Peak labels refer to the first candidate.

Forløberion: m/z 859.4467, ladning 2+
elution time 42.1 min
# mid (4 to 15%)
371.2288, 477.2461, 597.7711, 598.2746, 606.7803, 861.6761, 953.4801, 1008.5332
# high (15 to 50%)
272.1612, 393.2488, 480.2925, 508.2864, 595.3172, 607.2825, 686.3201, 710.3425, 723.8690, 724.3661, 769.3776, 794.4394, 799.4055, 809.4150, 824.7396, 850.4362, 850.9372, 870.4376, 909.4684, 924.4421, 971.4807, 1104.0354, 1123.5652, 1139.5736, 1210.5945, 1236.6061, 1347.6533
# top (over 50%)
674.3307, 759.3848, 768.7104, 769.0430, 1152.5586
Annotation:
y3: 393.2488
y7: 794.4394
y8: 909.4684
y9: 1008.5332
y10: 1123.5652
y11: 1210.5945
y12: 1347.6533
y12(2+): 674.3307
y13(2+): 723.8690
y14(2+): 759.3848
b3: 272.1612
b4: 371.2288
b5: 508.2864
b6: 595.3172
b7: 710.3425
b8: 809.4150
b9: 924.4421
b12(2+): 606.7803
b12-18(2+): 597.7711
a5: 480.2925
precursor-18(2+): 850.4362
precursor-17(2+): 850.9372
b12-18(2+) 13C: 598.2746
b12(2+) 13C: 607.2825
Best match: TVAVHSDVDSNSLFVK
Match probability: 0.99
Alternative assignments: -
Mods: none | Elemental formula: C75H120N20O26 | Bonds covered: 10 of 15 | Neutral mass: 1716.879 Da

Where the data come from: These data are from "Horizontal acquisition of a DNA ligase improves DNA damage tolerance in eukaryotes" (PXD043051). Sample: Adineta vaga. Sample details: material: whole animal soluble protein extract. The digesting enzyme was trypsin. The mass spectrometer was timsTOF Pro.